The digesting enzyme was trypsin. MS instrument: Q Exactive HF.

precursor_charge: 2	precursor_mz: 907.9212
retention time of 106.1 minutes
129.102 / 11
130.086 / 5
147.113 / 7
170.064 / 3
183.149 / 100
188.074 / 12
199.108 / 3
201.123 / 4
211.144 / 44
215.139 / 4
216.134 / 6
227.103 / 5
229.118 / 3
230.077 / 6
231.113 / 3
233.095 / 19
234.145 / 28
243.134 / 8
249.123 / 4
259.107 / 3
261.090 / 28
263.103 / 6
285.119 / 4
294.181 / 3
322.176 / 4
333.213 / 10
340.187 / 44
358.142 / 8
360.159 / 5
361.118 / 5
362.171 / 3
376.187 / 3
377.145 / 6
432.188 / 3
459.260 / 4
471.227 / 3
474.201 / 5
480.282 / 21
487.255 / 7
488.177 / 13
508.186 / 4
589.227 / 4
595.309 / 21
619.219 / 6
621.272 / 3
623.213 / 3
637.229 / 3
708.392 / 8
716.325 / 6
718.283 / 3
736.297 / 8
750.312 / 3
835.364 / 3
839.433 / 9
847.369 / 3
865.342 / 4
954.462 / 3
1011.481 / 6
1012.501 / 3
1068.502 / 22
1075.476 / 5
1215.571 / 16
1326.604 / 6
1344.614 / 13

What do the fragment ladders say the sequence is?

The precursor ion at m/z 907.9212 carries charge 2+, so its neutral mass is 1813.828 Da.

Start at 19.018 (water plus a proton) and follow the y series from the C-terminus:
y1 147.113: +128.095 = K
y2 234.145: +87.032 = S
y3 333.213: +99.068 = V
y4 480.282: +147.069 = F
y5 595.309: +115.027 = D
y6 708.392: +113.083 = L/I
y7 839.433: +131.041 = M
y8 954.462: +115.029 = D
y9 1011.481: +57.019 = G
y10 1068.502: +57.021 = G
y11 1215.571: +147.069 = F
y12 1344.614: +129.043 = E
Remaining mass between the last y ion and MH+: 470.22 = a gap (residues unknown)

The b series is read from the N-terminus and starts from a proton (1.007):
b2 261.090: +260.083 = possibly E + M
b3 358.142: +97.052 = P
b4 471.227: +113.085 = L/I

That gives [gap 260.083]PLEFGGDMLDFVSK; these steps do not settle the rest. Mass does not tell L from I, so L stands for either.

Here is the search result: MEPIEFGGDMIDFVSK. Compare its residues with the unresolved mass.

Gap 260.083 -> ME (260.083)
The peptide's calculated mass is 1813.827 Da.

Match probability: 99%
Fragment matches:
| m/z | ion |
|---|---|
| 129.102 | y(1)-H2O+ |
| 130.086 | y(1)-NH3+ |
| 147.113 | y(1)+ |
| 216.134 | y(2)-H2O+ |
| 230.077 | internal GGD |
| 233.095 | a(2)+ |
| 234.145 | y(2)+ |
| 261.090 | b(2)+ |
| 322.176 | internal EPI-H2O |
| 333.213 | y(3)+ |
| 340.187 | internal EPI |
| 358.142 | b(3)+ |
| 360.159 | internal DMI |
| 361.118 | internal GGDM |
| 362.171 | internal DFV |
| 376.187 | internal IDF |
| 377.145 | internal FGGD |
| 471.227 | b(4)+ |
| 480.282 | y(4)+ |
| 487.255 | internal PIEF |
| 595.309 | y(5)+ |
| 708.392 | y(6)+ |
| 839.433 | y(7)+ |
| 954.462 | y(8)+ |
| 1011.481 | y(9)+ |
| 1068.502 | y(10)+ |
| 1215.571 | y(11)+ |
| 1326.604 | y(12)-H2O+ |
| 1344.614 | y(12)+ |